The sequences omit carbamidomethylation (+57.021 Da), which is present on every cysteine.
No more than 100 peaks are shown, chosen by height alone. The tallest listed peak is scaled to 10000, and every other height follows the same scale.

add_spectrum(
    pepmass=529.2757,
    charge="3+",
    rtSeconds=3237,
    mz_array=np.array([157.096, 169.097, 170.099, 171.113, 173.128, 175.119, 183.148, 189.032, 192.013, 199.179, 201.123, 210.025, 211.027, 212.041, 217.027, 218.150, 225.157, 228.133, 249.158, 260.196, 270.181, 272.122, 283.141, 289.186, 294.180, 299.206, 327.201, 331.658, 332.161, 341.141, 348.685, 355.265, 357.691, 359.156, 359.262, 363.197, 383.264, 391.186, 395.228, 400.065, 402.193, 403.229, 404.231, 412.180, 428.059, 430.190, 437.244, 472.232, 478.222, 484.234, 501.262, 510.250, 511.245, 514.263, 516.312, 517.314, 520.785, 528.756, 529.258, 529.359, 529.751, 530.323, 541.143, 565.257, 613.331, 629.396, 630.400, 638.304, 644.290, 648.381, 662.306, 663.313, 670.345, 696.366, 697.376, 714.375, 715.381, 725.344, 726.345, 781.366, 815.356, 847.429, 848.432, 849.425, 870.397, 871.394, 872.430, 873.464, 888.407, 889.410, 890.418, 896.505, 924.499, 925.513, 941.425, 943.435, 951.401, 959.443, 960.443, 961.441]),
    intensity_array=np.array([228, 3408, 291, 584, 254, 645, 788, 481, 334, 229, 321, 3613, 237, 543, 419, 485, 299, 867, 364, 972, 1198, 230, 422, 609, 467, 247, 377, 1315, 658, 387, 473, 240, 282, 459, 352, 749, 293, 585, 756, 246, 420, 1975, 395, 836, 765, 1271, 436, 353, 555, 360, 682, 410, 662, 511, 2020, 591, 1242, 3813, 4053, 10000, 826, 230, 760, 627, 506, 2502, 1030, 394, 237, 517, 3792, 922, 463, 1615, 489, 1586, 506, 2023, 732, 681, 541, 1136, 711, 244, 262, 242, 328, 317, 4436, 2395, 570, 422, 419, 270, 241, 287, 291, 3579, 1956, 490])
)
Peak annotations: 175.119 [y1], 331.658 [y6++], 332.161 [y6++ isotope], 348.685 [b6-H2O++], 357.691 [b6++], 363.197 [y3], 478.222 [y4], 514.263 [b4], 565.257 [y5], 613.331 [b5], 644.290 [y6-H2O], 662.306 [y6], 663.313 [y6 isotope], 696.366 [b6-H2O], 714.375 [b6], 715.381 [b6 isotope], 872.430 [y8], 924.499 [b8]
Best match: RIEDVTPIPSDSTR
Assignment confidence: 0.99
Molecular formula: C66H112N20O25; Matched intensity: 16%; Bonds covered: 8 of 13; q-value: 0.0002; Precursor neutral mass: 1584.805 Da; Termini: one end was not made by the enzyme; Residues the ladder does not order: R1-D4, P7-I8, S12-T13

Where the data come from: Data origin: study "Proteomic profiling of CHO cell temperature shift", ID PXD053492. The sample analysed here came from Cricetulus griseus. Enzymatic digestion was performed using trypsin. Setup: Orbitrap Eclipse, HCD.